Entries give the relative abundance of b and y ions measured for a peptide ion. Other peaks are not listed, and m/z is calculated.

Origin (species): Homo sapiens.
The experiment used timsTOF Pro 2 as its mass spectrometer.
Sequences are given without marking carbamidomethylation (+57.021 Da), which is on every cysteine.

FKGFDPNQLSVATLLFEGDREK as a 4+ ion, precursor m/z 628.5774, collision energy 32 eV
403.695;1000 b7(2+)
432.257;432 y3
480.261;114 b4
547.283;466 y4
595.287;625 b5
604.305;500 y5
604.320;636 y10(2+)
617.317;432 b11(2+)
639.838;250 y11(2+)
689.372;432 y12(2+)
692.340;170 b6
732.888;636 y13(2+)
733.348;602 y6
806.383;409 b7
880.416;659 y7
934.442;625 b8
1106.584;273 y9
1207.632;375 y10
1278.669;273 y11

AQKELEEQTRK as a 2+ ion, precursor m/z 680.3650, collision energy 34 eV
328.198;786 b3
404.262;119 y3
457.241;1000 b4
532.320;119 y4
570.325;893 b5
661.363;262 y5
790.405;750 y6
828.410;488 b7
903.489;488 y7
1032.532;452 y8
1160.627;250 y9

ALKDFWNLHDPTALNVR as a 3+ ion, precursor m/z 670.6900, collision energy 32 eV
337.203;100 y6(2+)
385.730;517 y7(2+)
388.230;92 y3
428.250;217 b4
501.314;583 y4
511.773;475 y9(2+)
563.296;708 b9(2+)
568.315;558 y10(2+)
572.352;550 y5
575.319;350 b5
620.809;467 b10(2+)
625.336;300 y11(2+)
669.336;92 b11(2+)
673.399;92 y6
718.376;925 y12(2+)
770.452;400 y7
791.910;700 y13(2+)
849.423;875 y14(2+)
875.441;433 b7
885.479;1000 y8
913.471;742 y15(2+)
1022.538;258 y9
1249.665;100 y11

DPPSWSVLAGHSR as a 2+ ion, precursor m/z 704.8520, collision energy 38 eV
213.087;364 b2
262.151;124 y2
310.140;291 b3
397.172;291 b4
399.210;280 y3
456.231;342 y4
527.268;1000 y5
583.251;196 b5
640.353;989 y6
670.283;262 b6
739.421;615 y7
769.352;87 b7
826.453;957 y8
882.436;109 b8
953.473;200 b9
1012.532;600 y9
1099.564;563 y10
1147.553;36 b11
1196.617;1000 y11

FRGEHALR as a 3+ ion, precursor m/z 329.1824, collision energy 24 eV
288.203;455 y2
304.177;182 b2
341.685;188 y6(2+)
359.240;318 y3
361.198;1000 b3
490.241;565 b4
496.299;383 y4
625.342;78 y5
627.300;136 b5

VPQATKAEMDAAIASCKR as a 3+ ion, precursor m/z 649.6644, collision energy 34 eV
197.128;505 b2
396.224;286 b4
463.245;110 y3
550.277;1000 y4
621.314;286 y5
742.874;264 b15(2+)
805.435;253 y7
825.446;121 b8
876.472;110 y8
991.499;231 y9
1122.539;110 y10
1213.588;417 b12